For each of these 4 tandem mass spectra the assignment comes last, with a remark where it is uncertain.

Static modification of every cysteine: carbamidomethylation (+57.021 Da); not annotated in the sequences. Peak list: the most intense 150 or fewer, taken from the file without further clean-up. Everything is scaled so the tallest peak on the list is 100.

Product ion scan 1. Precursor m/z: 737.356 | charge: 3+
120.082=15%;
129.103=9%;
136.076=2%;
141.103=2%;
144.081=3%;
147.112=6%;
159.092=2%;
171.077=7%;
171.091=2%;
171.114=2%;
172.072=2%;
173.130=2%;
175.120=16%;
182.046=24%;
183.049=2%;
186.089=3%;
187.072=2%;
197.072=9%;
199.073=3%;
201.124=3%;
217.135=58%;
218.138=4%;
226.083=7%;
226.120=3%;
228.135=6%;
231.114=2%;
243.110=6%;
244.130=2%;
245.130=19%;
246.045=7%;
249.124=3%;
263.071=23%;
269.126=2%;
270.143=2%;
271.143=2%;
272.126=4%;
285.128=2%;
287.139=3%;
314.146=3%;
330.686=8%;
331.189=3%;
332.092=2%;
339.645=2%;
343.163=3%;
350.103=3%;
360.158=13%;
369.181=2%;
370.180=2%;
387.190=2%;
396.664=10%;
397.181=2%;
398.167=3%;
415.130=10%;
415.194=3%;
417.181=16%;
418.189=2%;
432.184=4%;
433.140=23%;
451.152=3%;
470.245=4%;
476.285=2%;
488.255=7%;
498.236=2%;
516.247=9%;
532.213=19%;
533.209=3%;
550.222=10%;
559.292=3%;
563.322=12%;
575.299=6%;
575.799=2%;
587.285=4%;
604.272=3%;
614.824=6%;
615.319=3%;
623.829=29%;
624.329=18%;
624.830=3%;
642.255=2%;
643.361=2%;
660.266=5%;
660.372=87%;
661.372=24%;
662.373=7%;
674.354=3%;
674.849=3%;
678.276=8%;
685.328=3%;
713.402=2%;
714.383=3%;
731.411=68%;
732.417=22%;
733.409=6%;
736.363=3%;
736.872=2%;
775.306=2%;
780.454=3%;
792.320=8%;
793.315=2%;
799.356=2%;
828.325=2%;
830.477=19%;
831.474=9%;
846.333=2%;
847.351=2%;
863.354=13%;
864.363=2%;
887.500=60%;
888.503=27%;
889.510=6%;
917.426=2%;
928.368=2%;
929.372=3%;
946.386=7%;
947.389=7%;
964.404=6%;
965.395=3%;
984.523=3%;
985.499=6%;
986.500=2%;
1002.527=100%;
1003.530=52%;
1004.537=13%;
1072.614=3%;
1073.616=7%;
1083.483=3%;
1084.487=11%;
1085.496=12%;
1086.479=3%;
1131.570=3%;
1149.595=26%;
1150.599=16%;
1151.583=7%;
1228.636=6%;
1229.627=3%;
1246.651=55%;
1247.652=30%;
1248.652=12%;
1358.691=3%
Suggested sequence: unknown

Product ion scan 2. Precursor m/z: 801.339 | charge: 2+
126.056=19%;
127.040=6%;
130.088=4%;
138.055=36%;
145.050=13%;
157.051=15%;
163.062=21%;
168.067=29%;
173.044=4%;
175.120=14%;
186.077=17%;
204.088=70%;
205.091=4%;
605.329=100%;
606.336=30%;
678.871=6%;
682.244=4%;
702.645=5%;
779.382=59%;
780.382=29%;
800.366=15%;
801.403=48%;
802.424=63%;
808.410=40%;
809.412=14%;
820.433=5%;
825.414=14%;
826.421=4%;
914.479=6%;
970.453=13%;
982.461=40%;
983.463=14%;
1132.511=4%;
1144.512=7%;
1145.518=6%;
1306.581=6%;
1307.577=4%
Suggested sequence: unidentified

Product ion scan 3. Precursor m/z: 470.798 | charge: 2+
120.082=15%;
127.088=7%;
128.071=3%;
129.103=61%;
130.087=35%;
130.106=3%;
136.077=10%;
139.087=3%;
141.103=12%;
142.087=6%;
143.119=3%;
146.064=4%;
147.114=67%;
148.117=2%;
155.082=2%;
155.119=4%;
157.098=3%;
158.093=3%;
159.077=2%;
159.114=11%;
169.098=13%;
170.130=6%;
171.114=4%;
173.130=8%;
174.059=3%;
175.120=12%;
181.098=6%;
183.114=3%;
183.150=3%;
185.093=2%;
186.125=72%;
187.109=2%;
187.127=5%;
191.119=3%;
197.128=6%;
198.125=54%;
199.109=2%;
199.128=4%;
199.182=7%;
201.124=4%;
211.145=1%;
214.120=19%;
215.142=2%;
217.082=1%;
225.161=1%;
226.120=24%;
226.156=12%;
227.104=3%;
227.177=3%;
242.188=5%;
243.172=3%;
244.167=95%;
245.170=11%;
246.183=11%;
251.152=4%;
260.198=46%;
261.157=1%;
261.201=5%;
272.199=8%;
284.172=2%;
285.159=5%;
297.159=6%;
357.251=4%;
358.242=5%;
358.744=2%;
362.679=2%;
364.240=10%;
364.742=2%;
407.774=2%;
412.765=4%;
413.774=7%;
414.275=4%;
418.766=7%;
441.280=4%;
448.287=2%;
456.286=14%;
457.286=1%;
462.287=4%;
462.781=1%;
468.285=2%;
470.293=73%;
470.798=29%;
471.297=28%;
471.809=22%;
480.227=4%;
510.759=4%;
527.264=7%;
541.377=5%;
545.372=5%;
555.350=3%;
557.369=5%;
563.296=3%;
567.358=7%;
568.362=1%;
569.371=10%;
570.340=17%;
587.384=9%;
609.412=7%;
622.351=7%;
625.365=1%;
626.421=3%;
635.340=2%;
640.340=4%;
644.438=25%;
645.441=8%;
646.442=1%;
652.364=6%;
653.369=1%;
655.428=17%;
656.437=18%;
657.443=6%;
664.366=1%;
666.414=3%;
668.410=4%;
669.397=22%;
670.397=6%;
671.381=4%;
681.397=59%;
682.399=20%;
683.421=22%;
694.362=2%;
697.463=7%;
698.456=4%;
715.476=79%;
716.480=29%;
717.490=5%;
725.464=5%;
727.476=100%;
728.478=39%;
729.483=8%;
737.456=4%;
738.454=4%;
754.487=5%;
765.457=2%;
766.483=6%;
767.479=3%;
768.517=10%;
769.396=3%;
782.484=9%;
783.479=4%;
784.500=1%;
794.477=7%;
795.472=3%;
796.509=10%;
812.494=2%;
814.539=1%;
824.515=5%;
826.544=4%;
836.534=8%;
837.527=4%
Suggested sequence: unknown

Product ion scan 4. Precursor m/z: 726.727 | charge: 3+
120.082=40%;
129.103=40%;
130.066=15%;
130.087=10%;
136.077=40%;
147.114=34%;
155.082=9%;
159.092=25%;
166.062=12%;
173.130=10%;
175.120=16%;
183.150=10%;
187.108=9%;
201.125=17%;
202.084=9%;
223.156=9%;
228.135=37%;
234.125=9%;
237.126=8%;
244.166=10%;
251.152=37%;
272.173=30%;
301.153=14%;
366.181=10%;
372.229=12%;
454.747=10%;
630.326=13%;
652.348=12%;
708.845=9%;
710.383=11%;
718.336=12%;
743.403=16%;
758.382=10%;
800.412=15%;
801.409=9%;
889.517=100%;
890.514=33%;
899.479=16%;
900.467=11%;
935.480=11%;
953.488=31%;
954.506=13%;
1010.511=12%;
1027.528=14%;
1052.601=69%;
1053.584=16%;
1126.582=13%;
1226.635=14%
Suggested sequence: LHSALSTWGVVQVMNHGITK
Estimated confidence: 90%
Labelled peaks:
* 129.103 = y1-H2O
* 130.087 = y1-NH3
* 147.114 = y1
* 159.092 = imm(W)
* 201.125 = y4-NH3++
* 223.156 = a2
* 251.152 = b2
* 652.348 = y6-NH3
* 710.383 = b7
* 800.412 = y7
* 801.409 = y7 isotope
* 899.479 = y8
* 900.467 = b17-H2O++
* 935.480 = b9-H2O
* 953.488 = b9
* 1010.511 = y9-NH3
* 1027.528 = y9
* 1126.582 = y10

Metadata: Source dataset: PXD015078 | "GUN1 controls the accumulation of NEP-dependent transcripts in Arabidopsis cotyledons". Organism of origin: Arabidopsis thaliana. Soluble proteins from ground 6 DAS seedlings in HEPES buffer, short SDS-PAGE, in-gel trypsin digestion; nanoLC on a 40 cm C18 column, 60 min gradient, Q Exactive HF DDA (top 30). Sample conditions: strain: Col-0; genotype: wild type; material: seedlings (cotyledons); treatment: lincomycin; time: 6 days after sowing; extract: soluble protein fraction. Protease: trypsin.